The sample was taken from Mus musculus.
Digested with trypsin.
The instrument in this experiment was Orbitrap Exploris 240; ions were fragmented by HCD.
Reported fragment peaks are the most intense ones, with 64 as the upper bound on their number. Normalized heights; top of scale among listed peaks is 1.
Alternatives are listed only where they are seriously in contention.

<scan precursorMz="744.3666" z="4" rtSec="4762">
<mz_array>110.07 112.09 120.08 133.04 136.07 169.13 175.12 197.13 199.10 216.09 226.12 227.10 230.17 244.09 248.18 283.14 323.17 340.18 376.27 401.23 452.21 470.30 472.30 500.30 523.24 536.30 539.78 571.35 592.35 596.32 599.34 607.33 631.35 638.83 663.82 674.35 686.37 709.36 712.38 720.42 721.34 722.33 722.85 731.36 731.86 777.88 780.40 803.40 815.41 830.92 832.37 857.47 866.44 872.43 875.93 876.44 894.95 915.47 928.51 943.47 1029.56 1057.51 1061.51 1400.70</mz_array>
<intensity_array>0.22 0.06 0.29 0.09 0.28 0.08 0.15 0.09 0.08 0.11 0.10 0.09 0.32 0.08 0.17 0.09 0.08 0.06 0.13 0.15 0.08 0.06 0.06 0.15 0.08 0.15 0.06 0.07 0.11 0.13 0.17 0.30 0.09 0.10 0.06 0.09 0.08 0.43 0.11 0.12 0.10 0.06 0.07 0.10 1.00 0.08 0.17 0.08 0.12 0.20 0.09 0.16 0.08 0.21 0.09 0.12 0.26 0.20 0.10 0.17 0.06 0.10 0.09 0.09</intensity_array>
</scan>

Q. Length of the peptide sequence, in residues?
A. 28 residues.

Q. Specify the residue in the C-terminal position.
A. Residue: arginine (R).

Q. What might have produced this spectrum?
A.
1. RLSLESEGANEGATAAPELSALEEAFRR [very strong]

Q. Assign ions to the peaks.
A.
m/z 709.36: y12^2
m/z 120.08: immonium F
m/z 894.95: y17^2
m/z 872.43: b8
m/z 830.92: y15^2
m/z 915.47: a9
m/z 599.34: b5
m/z 943.47: b9
m/z 780.40: y14^2
m/z 175.12: y1
m/z 596.32: y10^2
m/z 815.41: b7
m/z 1057.51: b10
m/z 1061.51: y9-NH3
m/z 1400.70: y12-NH3
m/z 866.44: y16^2
m/z 686.37: b6
m/z 571.35: a5
m/z 539.78: y9^2
m/z 340.18: internal PEL
m/z 112.09: immonium R-NH3
m/z 470.30: b4

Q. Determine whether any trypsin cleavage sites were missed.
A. 2, namely after R1 and R27.